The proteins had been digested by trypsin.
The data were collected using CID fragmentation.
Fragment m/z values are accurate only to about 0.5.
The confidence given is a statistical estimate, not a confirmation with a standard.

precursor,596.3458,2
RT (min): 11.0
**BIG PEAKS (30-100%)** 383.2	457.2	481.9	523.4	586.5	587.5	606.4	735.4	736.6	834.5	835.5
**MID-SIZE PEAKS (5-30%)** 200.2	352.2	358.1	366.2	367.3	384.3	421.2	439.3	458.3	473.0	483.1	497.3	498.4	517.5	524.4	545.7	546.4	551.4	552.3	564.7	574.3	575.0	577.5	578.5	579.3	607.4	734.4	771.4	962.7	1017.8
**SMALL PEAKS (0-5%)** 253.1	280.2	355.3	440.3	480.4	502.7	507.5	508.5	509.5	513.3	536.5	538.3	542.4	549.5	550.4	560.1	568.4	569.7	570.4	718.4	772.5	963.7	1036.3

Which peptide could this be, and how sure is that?
TGAKVEGKFVR (0.99)

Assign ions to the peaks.
y3 +FVR 421.2; y4 +K 549.5; y5 +G 606.4; y6 +E 735.4; y7 +V 834.5; y8 +K 962.7; y8^2 481.9; y9^2 +A 517.5; y10^2 +G 545.7; b4 358.1; b5 +V 457.2; b6 +E 586.5; b8 +GK 771.4; b10 +FV 1017.8; y6-NH3 718.4; y8-H2O^2 473.0; b5-H2O 439.3; b6-H2O 568.4; precursor-H2O^2 587.5; b5 isotope 458.3; y5 isotope 607.4; y6 isotope 736.6; b8 isotope 772.5; y7 isotope 835.5; y8 isotope 963.7

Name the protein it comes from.
Elongation factor G (fusA, P80868), residues 487 to 497.

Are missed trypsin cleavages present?
2 left uncut: after K4 and K8.